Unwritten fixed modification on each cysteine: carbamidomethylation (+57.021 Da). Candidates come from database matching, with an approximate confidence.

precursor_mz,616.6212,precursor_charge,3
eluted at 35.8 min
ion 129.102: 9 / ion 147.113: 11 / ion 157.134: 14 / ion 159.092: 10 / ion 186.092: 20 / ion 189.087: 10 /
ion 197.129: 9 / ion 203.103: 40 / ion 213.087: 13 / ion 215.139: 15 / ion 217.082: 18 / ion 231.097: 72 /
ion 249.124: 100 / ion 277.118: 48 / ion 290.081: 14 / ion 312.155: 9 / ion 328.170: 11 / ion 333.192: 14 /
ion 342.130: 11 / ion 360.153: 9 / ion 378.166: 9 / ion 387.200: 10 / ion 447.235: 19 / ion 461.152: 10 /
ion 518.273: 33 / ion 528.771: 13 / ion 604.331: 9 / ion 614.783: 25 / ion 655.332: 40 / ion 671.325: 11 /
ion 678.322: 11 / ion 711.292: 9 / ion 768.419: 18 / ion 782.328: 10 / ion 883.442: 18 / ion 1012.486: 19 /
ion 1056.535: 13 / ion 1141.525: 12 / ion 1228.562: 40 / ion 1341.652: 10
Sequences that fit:
* FETEISEEDIHANWK (0.99)
Modified residues: none | Calculated mass: 1846.8374 Da | Matched intensity: 79% | Bonds covered: 13 of 14 | Neutral mass: 1846.842 Da | Order taken from the database: F1-E2
Peak identities: [(129.102, "y1-H2O"), (147.113, "y1"), (159.092, "immonium W"), (189.087, "internal SE-CO"), (203.103, "internal ET-CO"), (213.087, "internal ET-H2O"), (217.082, "internal SE"), (231.097, "internal ET"), (249.124, "a2"), (277.118, "b2"), (328.170, "y5^2+"), (333.192, "y2"), (360.153, "b3-H2O"), (378.166, "b3"), (447.235, "y3"), (461.152, "internal SEED"), (518.273, "y4"), (614.783, "y10^2+"), (655.332, "y5"), (671.325, "y11^2+"), (768.419, "y6"), (883.442, "y7"), (1012.486, "y8"), (1141.525, "y9"), (1228.562, "y10"), (1341.652, "y11")]

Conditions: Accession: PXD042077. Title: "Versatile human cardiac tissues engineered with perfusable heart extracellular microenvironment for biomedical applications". The sample is from Sus scrofa domesticus. Sample details: material: decellularized heart extracellular matrix hydrogel. Proteins were proteolysed with trypsin. MS/MS on Q Exactive HF, fragmentation by HCD.